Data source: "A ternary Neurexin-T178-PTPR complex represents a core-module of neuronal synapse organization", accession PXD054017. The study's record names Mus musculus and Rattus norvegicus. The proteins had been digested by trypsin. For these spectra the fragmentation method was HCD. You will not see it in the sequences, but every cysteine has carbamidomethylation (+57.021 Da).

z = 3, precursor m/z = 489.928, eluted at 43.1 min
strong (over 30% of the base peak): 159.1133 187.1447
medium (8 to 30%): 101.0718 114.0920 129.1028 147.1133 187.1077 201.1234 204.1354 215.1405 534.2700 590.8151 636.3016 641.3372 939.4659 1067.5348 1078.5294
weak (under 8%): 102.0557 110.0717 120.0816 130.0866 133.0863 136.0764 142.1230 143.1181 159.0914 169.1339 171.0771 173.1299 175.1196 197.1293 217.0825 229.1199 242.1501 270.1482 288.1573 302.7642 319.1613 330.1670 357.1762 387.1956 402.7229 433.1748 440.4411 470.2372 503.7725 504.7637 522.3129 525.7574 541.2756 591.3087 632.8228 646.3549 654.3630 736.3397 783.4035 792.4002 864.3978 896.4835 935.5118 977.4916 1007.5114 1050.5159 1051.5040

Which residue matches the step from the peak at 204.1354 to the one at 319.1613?
The residue mass of aspartate (D) is 115.0269, which matches the gap of 115.0259.

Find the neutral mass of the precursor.
Mass (neutral) 1466.762 Da, computed as (m/z − 1.00728) × 3.

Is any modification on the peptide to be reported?
No.

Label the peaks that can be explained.
* 147.11 = y1
* 204.14 = y2
* 319.16 = y3
* 636.30 = y6
* 792.40 = y7
* 939.47 = y8
* 470.24 = y8 2+
* 1067.53 = y9
* 534.27 = y9 2+
* 590.82 = y10 2+
* 641.34 = y11 2+
* 187.11 = b2
* 288.16 = b3
* 632.82 = b11 2+
* 129.10 = y1-H2O
* 130.09 = y1-NH3
* 1050.52 = y9-NH3
* 525.76 = y9-NH3 2+
* 270.15 = b3-H2O
* 159.11 = a2
* 173.13 = int VT-CO
* 187.14 = int TL-CO
* 197.13 = int TL-H2O
* 201.12 = int VT
* 215.14 = int TL
* 242.15 = int LQ
* 433.17 = int PGYD
* 101.07 = immonium Q
* 120.08 = immonium F
* 136.08 = immonium Y

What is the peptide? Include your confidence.
SVTLQFRPGYDGK (confidence 99%)

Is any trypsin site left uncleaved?
No missed cleavages.

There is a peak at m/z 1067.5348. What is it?
The signal at m/z 1067.5348 is annotated y9: the last 9 residues (QFRPGYDGK), charge 1+.